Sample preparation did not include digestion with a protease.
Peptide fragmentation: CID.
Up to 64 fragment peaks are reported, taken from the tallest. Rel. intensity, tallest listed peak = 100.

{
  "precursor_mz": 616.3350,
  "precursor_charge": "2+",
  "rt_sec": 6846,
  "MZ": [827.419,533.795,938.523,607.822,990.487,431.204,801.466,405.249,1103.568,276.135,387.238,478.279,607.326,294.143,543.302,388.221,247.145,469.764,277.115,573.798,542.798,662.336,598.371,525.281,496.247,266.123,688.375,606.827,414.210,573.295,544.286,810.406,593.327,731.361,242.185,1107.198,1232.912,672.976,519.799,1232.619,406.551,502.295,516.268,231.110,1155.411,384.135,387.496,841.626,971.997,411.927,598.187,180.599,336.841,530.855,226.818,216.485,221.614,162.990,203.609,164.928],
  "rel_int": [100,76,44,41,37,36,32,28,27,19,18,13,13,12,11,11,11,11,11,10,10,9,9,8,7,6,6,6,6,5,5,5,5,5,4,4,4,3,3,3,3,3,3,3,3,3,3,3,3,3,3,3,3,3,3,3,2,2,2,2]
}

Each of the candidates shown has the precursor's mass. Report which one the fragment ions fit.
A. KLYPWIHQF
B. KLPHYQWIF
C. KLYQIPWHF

KLYPWIHQF, listed as A.

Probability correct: 99%
Fragment ions: 242.185 = b(2); 266.123 = int. HQ; 276.135 = y(2)-H2O; 277.115 = y(2)-NH3; 294.143 = y(2); 387.238 = b(3)-H2O; 388.221 = b(3)-NH3; 405.249 = b(3); 414.210 = y(6)^2; 431.204 = y(3); 469.764 = b(7)^2; 502.295 = b(4); 525.281 = b(8)-NH3^2; 533.795 = b(8)^2; 544.286 = y(4); 607.326 = p-H2O^2; 607.822 = p-NH3^2; 662.336 = int. PWIHQ; 688.375 = b(5); 801.466 = b(6); 810.406 = y(6)-NH3; 827.419 = y(6); 938.523 = b(7); 990.487 = y(7); 1103.568 = y(8)